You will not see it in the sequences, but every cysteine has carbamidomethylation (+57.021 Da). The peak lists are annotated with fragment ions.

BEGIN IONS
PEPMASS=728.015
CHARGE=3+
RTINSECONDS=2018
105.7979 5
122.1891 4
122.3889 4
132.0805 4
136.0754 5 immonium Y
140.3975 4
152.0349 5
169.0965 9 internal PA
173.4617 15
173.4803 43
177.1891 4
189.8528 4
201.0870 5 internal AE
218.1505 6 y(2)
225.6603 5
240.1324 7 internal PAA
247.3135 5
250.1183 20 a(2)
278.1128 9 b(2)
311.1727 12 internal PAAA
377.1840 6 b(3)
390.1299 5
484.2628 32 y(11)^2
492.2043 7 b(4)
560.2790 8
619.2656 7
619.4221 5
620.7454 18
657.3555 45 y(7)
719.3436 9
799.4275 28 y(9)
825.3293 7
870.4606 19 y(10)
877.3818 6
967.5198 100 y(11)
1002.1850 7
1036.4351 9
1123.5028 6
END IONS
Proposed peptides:
  NYVDYSTAEATPAAAPAAAEAK (0.90)
PTMs: none | Explained intensity: 62% | Backbone bonds with an ion: 8 of 21 | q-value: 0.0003 | From protein: H/ACA ribonucleoprotein complex subunit CBF5 (cbf5, B6K7N7)

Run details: The sample was sourced from Schizosaccharomyces japonicus. The study asks which proteins stably or transiently associate with the nuclear poly(A)-binding protein Pab2 in fission yeast Schizosaccharomyces japonicus, as part of work on Pab2's role in centromeric heterochromatin. Biotinylated proteins from a strain expressing Pab2-TurboID were compared with those from the untagged parental strain. Sample conditions: material: vegetative cells; genotype: Pab2-TurboID fusion; treatment: bait: Pab2-TurboID proximity labeling; extract: streptavidin enrichment of biotinylated proteins. Protease used: trypsin. Acquisition: HCD on Orbitrap Fusion.